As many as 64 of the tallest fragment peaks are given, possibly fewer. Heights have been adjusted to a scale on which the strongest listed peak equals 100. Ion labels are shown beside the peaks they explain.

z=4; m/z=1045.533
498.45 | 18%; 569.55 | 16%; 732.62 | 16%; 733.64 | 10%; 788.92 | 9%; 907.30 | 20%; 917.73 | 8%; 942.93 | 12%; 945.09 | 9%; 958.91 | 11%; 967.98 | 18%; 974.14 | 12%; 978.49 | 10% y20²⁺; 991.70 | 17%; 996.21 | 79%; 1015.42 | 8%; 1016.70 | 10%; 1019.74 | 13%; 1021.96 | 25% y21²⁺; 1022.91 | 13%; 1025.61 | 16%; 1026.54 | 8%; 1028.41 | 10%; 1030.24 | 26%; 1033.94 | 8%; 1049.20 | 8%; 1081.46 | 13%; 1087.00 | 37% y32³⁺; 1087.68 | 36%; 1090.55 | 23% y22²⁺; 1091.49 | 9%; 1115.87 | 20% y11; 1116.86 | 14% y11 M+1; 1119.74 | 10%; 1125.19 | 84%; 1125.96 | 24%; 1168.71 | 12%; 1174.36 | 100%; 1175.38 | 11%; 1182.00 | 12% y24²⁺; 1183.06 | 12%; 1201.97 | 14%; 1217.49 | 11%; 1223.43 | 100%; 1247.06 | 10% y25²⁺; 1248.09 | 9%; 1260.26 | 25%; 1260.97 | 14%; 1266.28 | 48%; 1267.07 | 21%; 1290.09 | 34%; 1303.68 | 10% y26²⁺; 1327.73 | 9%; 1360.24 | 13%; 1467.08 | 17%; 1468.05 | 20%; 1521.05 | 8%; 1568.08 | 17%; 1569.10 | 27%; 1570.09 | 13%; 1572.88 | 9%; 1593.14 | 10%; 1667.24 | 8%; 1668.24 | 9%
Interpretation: AELAEM[Oxidation]FNNPQSILLEALHSAGYSGPIGHPLLASESALSK - 90%
Calculated monoisotopic mass: 4178.0994 Da | Share of listed intensity explained: 12% | Backbone bonds with an ion: 8 of 39 | Precursor neutral mass: 4178.103 Da

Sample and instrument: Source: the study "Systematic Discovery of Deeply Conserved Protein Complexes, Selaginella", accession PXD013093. The sample was taken from Selaginella moellendorffii. Experimental condition: run type: fraction series; material: green tissue; extract: native protein extract, size exclusion chromatography; fraction: SEC fraction 06. The protein sample was treated with trypsin for digestion. Spectrometer: Orbitrap Fusion Lumos. MS2 resolution: low (0.5 m/z tolerance).